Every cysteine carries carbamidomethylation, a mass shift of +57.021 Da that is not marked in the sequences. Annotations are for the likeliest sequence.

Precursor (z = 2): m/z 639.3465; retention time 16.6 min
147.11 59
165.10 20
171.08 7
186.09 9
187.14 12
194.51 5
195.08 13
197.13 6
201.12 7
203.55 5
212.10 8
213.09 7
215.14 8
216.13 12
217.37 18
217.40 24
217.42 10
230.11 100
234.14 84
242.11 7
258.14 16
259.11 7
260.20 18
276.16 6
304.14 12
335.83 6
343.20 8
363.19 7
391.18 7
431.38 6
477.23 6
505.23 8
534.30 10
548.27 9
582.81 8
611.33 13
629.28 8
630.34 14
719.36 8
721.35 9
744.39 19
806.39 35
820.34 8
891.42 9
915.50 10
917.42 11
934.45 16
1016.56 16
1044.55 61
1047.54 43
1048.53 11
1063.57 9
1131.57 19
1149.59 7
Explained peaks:
m/z 147.11: y1
m/z 186.09: int. AGG
m/z 187.14: a2
m/z 197.13: b2-H2O
m/z 215.14: b2
m/z 216.13: y2-H2O
m/z 234.14: y2
m/z 363.19: y3
m/z 477.23: y5
m/z 534.30: b4
m/z 548.27: y6
m/z 582.81: y11²⁺
m/z 630.34: p-H2O²⁺
m/z 744.39: y8
m/z 915.50: b9
m/z 1016.56: a10
m/z 1044.55: b10
m/z 1063.57: y10
m/z 1131.57: b11
Top candidate: ITYRPVAGGESK
Match confidence: 0.99
PTMs: none
Elemental formula: C56H92N16O18
Calculated monoisotopic mass: 1276.6776 Da
Matched intensity: 43%
Bonds covered: 8 of 11
Organism: Bos taurus
Stretches of unproven order: Y3-R4, P5-V6
Probable second peptide in the scan: TQIQSQESDLK (2+), giving b2 230.11, y2 260.20, b3 343.20, y6 719.36, y7 806.39, y8 934.45, y9 1047.54

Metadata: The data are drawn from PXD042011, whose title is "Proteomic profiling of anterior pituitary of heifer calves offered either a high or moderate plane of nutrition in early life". Derived from Bos taurus. Conditions of this sample: material: anterior pituitary; time: 21 weeks of age. The enzyme used for digestion was trypsin. These are HCD spectra acquired on Q Exactive HF.